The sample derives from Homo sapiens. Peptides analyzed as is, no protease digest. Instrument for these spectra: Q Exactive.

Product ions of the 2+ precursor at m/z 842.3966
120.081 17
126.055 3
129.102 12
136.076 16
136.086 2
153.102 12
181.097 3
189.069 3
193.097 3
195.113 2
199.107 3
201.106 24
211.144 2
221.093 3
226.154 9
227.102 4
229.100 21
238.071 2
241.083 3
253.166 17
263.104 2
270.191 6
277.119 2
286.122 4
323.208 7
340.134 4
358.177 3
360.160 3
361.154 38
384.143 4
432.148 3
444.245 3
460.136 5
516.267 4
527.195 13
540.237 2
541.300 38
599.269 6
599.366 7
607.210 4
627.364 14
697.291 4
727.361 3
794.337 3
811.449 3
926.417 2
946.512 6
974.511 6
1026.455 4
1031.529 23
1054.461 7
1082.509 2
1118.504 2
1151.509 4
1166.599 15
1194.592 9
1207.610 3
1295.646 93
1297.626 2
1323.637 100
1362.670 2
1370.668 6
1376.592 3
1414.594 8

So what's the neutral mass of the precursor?
The m/z less the proton mass (1.00728), all multiplied by 2, is 1682.779 Da.

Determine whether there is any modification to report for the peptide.
None.

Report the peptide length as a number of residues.
Length: 15 residues.

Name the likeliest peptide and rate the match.
- IRPPYPSYGYEPMGG	near certain, 99%

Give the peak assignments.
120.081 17 ?
126.055 3 ?
129.102 12 ?
136.076 16 imm Y
136.086 2 ?
153.102 12 ?
181.097 3 ?
189.069 3 ?
193.097 3 ?
195.113 2 ?
199.107 3 ?
201.106 24 ?
211.144 2 ?
221.093 3 ?
226.154 9 ?
227.102 4 ?
229.100 21 ?
238.071 2 ?
241.083 3 ?
253.166 17 b2-NH3
263.104 2 ?
270.191 6 b2
277.119 2 ?
286.122 4 int PMG
323.208 7 ?
340.134 4 ?
358.177 3 int PPY
360.160 3 ?
361.154 38 y4
384.143 4 ?
432.148 3 ?
444.245 3 ?
460.136 5 ?
516.267 4 b9^2
527.195 13 ?
540.237 2 ?
541.300 38 ?
599.269 6 ?
599.366 7 a5
607.210 4 ?
627.364 14 b5
697.291 4 ?
727.361 3 ?
794.337 3 ?
811.449 3 b7
926.417 2 ?
946.512 6 a8
974.511 6 b8
1026.455 4 ?
1031.529 23 b9
1054.461 7 ?
1082.509 2 ?
1118.504 2 ?
1151.509 4 ?
1166.599 15 a10
1194.592 9 b10
1207.610 3 ?
1295.646 93 a11
1297.626 2 ?
1323.637 100 b11
1362.670 2 ?
1370.668 6 ?
1376.592 3 ?
1414.594 8 y13

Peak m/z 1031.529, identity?
mz=1031.529; ion=b9; description=the first 9 residues (IRPPYPSYG), charge 1+

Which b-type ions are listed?
b2, b5, b7, b8, b9, b10 and b11.